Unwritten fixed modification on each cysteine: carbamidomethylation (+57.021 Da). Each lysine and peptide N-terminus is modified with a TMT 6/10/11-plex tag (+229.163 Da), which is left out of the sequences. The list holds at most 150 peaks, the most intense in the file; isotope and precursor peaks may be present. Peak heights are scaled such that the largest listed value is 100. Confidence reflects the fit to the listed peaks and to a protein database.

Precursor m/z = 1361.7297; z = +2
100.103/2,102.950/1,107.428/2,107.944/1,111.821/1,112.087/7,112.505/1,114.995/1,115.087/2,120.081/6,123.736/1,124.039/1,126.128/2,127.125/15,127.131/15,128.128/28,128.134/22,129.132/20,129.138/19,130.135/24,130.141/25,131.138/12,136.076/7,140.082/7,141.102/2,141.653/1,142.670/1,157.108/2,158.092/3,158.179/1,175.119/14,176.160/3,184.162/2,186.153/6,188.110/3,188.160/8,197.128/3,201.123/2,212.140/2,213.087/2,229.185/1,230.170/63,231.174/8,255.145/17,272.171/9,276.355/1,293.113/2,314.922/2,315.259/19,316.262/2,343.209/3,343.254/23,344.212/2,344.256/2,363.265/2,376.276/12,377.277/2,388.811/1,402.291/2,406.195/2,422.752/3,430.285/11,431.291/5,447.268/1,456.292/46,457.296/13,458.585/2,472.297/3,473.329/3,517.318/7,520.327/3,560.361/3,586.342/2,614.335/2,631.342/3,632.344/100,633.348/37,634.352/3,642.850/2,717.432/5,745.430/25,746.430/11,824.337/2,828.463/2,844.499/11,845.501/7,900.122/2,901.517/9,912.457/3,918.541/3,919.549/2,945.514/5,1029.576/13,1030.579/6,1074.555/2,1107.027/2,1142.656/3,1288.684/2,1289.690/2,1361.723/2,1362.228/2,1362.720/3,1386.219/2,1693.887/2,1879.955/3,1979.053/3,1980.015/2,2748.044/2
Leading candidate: LSSDIVGQLYELTEVQFDLAPR
Confidence in the match: near certain, 99%
Modified residues: only the fixed ones
Error: +0.8 ppm
Cleavages seen: 16 of 21
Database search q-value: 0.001
Source protein: FYVE and coiled-coil domain-containing protein 1 (Fyco1, Q8VDC1)
Residues: 146-167
Taxon: Mus musculus
Observed mass: 2721.445 Da
Order taken from the database: Y10-E11, L12-T13, V15-D18
What each peak is:
| m/z | ion |
|---|---|
| 175.119 | y1 |
| 272.171 | y2 |
| 343.209 | y3 |
| 456.292 | y4 |
| 945.514 | y8 |
| 1074.555 | y9 |
| 1288.684 | y11 |
| 1693.887 | y14 |
| 343.254 | b1 |
| 430.285 | b2 |
| 517.318 | b3 |
| 632.344 | b4 |
| 745.430 | b5 |
| 844.499 | b6 |
| 901.517 | b7 |
| 1029.576 | b8 |
| 1142.656 | b9 |
| 157.108 | y1-H2O |
| 158.092 | y1-NH3 |
| 255.145 | y2-NH3 |
| 614.335 | b4-H2O |
| 315.259 | a1 |
| 402.291 | a2 |
| 717.432 | a5 |
| 1361.723 | p 2+ |
| 293.113 | int. YE |
| 406.195 | int. LYE |
| 112.087 | immonium R-NH3 |
| 120.081 | immonium F |
| 136.076 | immonium Y |
| 230.170 | cleaved tag |
| 126.128 | reporter ion |
| 127.125 | reporter ion |
| 127.131 | reporter ion |
| 128.128 | reporter ion |
| 128.134 | reporter ion |
| 129.132 | reporter ion |
| 129.138 | reporter ion |
| 130.135 | reporter ion |
| 130.141 | reporter ion |
| 131.138 | reporter ion |
| 231.174 | cleaved tag M+1 |
| 316.262 | a1 M+1 |
| 344.256 | b1 M+1 |
| 431.291 | b2 M+1 |
| 457.296 | y4 M+1 |
| 633.348 | b4 M+1 |
| 634.352 | b4 M+2 |
| 746.430 | b5 M+1 |
| 845.501 | b6 M+1 |
| 1030.579 | b8 M+1 |
| 1289.690 | y11 M+1 |
| 1362.228 | p 2+ M+1 |
| 1362.720 | p 2+ M+2 |

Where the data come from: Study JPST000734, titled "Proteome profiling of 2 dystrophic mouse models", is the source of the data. Biological source: Mus musculus. Recorded for this sample: strain: C57BL/6 background; material: tibialis anterior muscle; health: mixed: healthy and Duchenne muscular dystrophy models; time: 16 weeks of age; multiplexed genotypes: wild type, mdx, mdx52 (3 mice each); fraction: IEF fraction 09. Protein cleavage by trypsin. Acquired on Q Exactive with HCD.